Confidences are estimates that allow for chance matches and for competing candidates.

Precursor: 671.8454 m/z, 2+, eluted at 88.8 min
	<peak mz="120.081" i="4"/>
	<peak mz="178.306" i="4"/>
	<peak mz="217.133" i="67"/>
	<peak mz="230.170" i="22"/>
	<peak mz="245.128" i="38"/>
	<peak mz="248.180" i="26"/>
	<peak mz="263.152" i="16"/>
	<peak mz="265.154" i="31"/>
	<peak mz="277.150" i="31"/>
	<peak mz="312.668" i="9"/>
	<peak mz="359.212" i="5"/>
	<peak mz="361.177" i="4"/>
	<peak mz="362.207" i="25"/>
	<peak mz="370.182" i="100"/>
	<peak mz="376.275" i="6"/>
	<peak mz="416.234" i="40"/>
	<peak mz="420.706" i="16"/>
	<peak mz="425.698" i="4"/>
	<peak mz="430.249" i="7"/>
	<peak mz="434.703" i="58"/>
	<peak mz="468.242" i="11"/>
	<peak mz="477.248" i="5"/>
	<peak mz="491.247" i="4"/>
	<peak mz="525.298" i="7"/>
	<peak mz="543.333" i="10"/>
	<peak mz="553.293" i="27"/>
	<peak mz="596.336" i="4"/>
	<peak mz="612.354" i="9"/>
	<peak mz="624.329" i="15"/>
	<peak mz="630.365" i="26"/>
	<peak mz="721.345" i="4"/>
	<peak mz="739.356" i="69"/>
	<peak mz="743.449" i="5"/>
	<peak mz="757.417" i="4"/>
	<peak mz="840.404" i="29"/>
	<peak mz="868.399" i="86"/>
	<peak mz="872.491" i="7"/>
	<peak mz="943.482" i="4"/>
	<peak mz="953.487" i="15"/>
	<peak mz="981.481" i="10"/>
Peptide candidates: {"[+229.1629]-ADHADEIPFV": "99%"}
Modifications: a TMT 6/10/11-plex tag on the N-terminus
Formula: C58[13C]4H92N13[15N]O19
Share of listed intensity explained: 77%
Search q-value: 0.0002
Precursor neutral mass: 1341.676 Da
Residues the ladder does not order: A1-D2, F9-V10
Marked peaks:
265.15: y2
362.21: y3
416.23: b2
553.29: b3
624.33: b4
739.36: b5
370.18: b5(2+)
868.40: b6
434.70: b6(2+)
981.48: b7
491.25: b7(2+)
721.35: b5-18
361.18: b5-18(2+)
425.70: b6-18(2+)
525.30: a3
596.34: a4
840.40: a6
953.49: a7
217.13: PF-28 internal
245.13: PF internal
120.08: Imm-F
230.17: whole tag

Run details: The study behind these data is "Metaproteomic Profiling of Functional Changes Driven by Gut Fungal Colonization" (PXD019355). Organism: Mus musculus. The sample: material: jejunal tissue. The proteins had been digested by trypsin. Run on Orbitrap Fusion Lumos, fragmented with HCD.